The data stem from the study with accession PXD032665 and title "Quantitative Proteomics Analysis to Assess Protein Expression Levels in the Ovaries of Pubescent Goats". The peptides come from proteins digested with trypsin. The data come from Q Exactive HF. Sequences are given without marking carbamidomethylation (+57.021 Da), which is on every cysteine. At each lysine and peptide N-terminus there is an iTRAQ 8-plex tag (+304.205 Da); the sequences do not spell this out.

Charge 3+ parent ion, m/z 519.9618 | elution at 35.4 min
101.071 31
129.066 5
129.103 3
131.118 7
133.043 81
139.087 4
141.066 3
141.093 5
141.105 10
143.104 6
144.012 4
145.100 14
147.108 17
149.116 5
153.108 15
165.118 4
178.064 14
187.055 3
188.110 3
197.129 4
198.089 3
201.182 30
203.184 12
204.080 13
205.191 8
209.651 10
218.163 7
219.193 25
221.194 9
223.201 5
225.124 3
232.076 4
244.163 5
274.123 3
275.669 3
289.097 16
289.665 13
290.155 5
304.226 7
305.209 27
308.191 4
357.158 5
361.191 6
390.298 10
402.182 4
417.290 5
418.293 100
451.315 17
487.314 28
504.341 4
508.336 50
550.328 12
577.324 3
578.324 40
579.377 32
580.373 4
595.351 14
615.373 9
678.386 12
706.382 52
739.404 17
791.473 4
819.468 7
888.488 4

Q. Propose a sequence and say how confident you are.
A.
- LCQLCAGK, probability 99%

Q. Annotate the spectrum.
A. 418.293 (b1+), 133.043 (C(cam) immonium), 706.382 (b3+), 508.336 (y2+), 578.324 (b2+), 579.377 (y3+), 101.071 (Q immonium), 305.209 (tag ion), 739.404 (y4+), 451.315 (y1+), 289.097 (internal-CAG), 678.386 (a3+), 550.328 (a2+), 390.298 (a1+), 819.468 (b4+), 791.473 (a4+)

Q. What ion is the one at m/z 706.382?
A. At m/z 706.382 the ion is b3+, which denotes the first 3 residues (LCQ), charge 1+.

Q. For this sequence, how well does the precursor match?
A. Theoretical m/z 519.9616; mass error +0.5 ppm.

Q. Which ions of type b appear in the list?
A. b1, b2, b3 and b4.

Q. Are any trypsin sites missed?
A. None were missed.